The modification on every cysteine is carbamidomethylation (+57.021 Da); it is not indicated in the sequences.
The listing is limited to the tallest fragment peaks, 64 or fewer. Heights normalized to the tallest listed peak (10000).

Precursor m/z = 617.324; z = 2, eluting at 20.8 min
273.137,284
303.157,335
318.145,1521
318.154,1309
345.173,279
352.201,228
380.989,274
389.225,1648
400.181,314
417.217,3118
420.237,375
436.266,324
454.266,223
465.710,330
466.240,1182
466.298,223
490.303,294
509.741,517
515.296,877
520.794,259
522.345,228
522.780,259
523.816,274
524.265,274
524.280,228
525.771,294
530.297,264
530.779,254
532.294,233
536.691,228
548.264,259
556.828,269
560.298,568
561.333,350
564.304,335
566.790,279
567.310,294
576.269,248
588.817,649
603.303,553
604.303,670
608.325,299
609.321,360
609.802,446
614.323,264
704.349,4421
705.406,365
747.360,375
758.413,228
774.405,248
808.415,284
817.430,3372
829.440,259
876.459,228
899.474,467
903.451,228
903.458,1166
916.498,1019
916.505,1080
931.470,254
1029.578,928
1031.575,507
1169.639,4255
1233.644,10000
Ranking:
#1 GM(ox)LVITHYQR, high, 99%
Mods: oxidation on M2
Chemical formula: C54H88N16O15S
Intensity explained: 56%
Bond coverage: 8 of 9
Organism: Caulobacter vibrioides
Measured neutral mass: 1232.633 Da
Residues whose order the peaks leave open: Q9-R10
Annotated peaks: precursor (1233.644), y5 (704.349), y6 (817.430), b4 (417.217), b3 (318.145), y3 (466.240), y7 (916.498), y8 (1029.578), y8++ (515.296), y9++ (588.817), y4 (603.303), y7-NH3 (899.474), precursor-H2O++ (608.325), b5 (530.297), b8 (931.470), b5-CH4SO (466.298)

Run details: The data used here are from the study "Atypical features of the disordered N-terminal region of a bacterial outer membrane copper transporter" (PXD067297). In terms of species, the sample is from Caulobacter vibrioides NA1000. Enzyme: trypsin. Measured on timsTOF Pro.